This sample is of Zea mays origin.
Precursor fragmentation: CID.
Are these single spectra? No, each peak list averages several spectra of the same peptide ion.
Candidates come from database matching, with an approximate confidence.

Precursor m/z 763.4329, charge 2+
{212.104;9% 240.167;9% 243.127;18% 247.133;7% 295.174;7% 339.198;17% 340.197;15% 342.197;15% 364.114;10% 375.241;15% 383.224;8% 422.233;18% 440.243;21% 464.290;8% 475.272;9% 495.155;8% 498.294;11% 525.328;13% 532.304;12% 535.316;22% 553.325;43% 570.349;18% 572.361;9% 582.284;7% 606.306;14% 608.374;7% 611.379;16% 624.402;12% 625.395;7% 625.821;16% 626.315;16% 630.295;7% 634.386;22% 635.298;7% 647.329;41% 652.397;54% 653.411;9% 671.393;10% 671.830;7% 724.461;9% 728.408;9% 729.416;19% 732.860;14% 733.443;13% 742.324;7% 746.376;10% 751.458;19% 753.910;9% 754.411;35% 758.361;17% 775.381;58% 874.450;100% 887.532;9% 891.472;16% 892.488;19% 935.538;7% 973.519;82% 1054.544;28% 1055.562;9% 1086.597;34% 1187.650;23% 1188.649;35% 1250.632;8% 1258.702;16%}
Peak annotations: 475.272 (y_4), 532.304 (y_5), 647.329 (y_6), 775.381 (y_7), 874.450 (y_8), 973.519 (y_9), 1086.597 (y_10), 1187.650 (y_11), 1258.702 (y_12), 339.198 (b_4), 440.243 (b_5), 553.325 (b_6), 652.397 (b_7), 751.458 (b_8), 630.295 (y_6-NH3), 758.361 (y_7-NH3), 422.233 (b_5-H2O), 535.316 (b_6-H2O), 634.386 (b_7-H2O), 733.443 (b_8-H2O), 240.167 (a_3), 525.328 (a_6), 624.402 (a_7), 754.411 (prec-H2O²⁺), 383.224 (internal-PLAT), 625.395 (a_7 iso1), 653.411 (b_7 iso1)
Possible sequences: {"GPLATLVVQN[Deamidated]GTLNK": "almost certain"}
Chemical formula: C67H116N18O22